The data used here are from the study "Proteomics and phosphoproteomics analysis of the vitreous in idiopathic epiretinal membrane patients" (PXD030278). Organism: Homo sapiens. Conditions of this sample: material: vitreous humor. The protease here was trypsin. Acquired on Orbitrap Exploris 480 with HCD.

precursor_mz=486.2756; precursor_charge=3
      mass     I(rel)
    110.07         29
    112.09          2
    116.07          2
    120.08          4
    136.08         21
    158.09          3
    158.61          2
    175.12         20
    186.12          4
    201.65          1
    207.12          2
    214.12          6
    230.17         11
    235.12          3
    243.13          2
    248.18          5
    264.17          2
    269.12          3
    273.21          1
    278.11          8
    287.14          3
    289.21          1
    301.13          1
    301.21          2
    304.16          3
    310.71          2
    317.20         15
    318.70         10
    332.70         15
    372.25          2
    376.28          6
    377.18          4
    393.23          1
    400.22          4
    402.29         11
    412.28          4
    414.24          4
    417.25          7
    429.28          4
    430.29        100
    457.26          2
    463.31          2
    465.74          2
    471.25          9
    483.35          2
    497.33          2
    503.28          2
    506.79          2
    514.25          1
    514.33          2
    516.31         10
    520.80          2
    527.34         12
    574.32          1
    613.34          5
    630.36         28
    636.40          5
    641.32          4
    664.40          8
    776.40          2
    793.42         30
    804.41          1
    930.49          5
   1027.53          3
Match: (+229.16)-SLPHYNVIER
Match confidence: high, 99%
Also possible: nothing close
Chemical formula: C63[13C]4H106N17[15N]O18
Calculated monoisotopic mass: 1455.8037 Da
Precursor error: +0.9 ppm
Species: Homo sapiens
Observed mass: 1455.805 Da
Termini: one end was not made by the enzyme
Order not shown by the fragments: none
Marked peaks:
430.29	b2
793.42	y6
110.07	imm(H)
630.36	y5
136.08	imm(Y)
175.12	y1
332.70	b4(2+)
317.20	b1
527.34	b3
230.17	tag ion
402.29	a2
516.31	y4
471.25	b6(2+)
664.40	b4
278.11	YN internal
417.25	y3
214.12	NV internal
636.40	a4
930.49	y7
613.34	y5-NH3
377.18	YNV internal
414.24	b5(2+)
412.28	b2-H2O
186.12	NV-CO internal
400.22	y3-NH3
287.14	y2-NH3
235.12	PH internal
304.16	y2
1027.53	y8
158.09	y1-NH3
207.12	PH-CO internal
465.74	y7(2+)
112.09	imm(R-NH3)
243.13	IE internal
301.13	HY internal
289.21	a1